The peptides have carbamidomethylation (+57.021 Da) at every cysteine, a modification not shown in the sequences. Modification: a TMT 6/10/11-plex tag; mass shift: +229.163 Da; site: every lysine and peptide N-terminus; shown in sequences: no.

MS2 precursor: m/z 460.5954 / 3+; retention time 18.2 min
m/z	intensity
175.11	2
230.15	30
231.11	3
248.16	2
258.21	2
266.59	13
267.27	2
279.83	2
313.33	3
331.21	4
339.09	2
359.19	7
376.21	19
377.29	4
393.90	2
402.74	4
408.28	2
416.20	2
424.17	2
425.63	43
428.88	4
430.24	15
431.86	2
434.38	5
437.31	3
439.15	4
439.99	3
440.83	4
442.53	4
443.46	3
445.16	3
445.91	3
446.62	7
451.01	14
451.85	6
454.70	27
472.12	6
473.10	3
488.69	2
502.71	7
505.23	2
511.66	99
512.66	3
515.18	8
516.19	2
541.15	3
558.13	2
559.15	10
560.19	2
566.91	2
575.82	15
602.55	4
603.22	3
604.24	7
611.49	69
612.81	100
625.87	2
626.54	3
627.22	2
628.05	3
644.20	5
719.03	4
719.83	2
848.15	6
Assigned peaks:
y1 +K: 376.21
y2^2 +R: 266.59
y6^2: 511.66
b2 +EL: 472.12
b3 +S: 559.15
b5 +CE: 848.15
b3-18: 541.15
y1+i: 377.29
b2+i: 473.10
b3+i: 560.19
Peptide call: ELSCERK
Assignment confidence: confident
PTMs: only the fixed ones
Calculated monoisotopic mass: 1378.7644 Da
Mass error: -0.0 ppm
Cleavages seen: 5 of 6
Source protein: Microtubule-associated protein 1A (Map1a, Q9QYR6)
Protein positions: 1671-1677
Order not shown by the fragments: C4-E5

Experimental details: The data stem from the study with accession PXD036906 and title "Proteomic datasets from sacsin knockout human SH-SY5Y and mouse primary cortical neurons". This sample is of Mus musculus origin. Proteolysis: trypsin. The technique used to fragment the peptides was CID. Fragments were measured at unit resolution, so match them within 0.5 m/z.